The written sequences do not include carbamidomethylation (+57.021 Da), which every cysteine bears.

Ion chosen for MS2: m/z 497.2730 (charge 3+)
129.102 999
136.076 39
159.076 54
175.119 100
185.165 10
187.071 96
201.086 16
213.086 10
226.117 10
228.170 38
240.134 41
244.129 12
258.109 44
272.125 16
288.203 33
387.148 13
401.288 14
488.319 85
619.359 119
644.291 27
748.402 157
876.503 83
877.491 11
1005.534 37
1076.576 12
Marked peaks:
- 175.119: y(1)
- 228.170: b(2)
- 258.109: int(DAA)
- 272.125: int(AAE)
- 288.203: y(2)
- 387.148: int(DAAE)
- 401.288: y(3)
- 488.319: y(4)
- 619.359: y(5)
- 748.402: y(6)
- 876.503: y(7)
- 1005.534: y(8)
- 1076.576: y(9)
Ranked matches:
* VKDAAEKEMSLIR, secure
Modified residues: none | Calculated mass: 1488.7970 Da | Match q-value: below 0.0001 | Neutral mass: 1488.797 Da | Order taken from the database: V1-K2, D3-A4

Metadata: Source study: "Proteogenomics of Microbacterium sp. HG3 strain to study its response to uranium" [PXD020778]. The analysed material came from Microbacterium sp. Sample details: strain: HG3. Digestion: trypsin. Mass spectrometer: Q Exactive HF.